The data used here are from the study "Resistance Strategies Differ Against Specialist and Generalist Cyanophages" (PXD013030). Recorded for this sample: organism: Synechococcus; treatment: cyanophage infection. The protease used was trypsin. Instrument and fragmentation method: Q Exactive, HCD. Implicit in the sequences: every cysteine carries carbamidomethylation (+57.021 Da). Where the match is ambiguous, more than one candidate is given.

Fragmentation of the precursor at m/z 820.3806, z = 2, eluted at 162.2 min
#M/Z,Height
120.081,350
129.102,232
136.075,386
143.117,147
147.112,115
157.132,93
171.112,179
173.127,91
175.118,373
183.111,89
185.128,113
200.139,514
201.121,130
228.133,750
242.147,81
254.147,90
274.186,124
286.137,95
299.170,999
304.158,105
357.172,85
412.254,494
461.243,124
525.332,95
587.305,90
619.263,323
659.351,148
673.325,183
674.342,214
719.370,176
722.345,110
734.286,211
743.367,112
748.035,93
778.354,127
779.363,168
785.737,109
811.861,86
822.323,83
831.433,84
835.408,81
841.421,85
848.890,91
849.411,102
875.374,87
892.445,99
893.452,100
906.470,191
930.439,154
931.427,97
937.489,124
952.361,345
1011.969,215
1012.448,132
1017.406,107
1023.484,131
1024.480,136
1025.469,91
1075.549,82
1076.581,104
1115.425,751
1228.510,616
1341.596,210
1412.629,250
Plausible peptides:
  NIAIIYMSN[+0.9840]GEEER (98%)
Calculated monoisotopic mass: 1638.7559 Da
Explained intensity: 55%
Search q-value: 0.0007
Observed mass: 1638.747 Da
Residues the ladder does not order: N1-I2, M7-S8, G10-E12
Ions assigned:
mz,ion
299.170,b3
1115.425,y9
228.133,b2
1228.510,y10
200.139,a2
412.254,b4
136.075,Y immonium
175.118,y1
952.361,y8
619.263,y5
1412.629,y12
734.286,y6
1341.596,y11
906.470,b8
185.128,internal IA
304.158,y2
525.332,b5
157.132,internal IA-CO
811.861,prec-NH3²⁺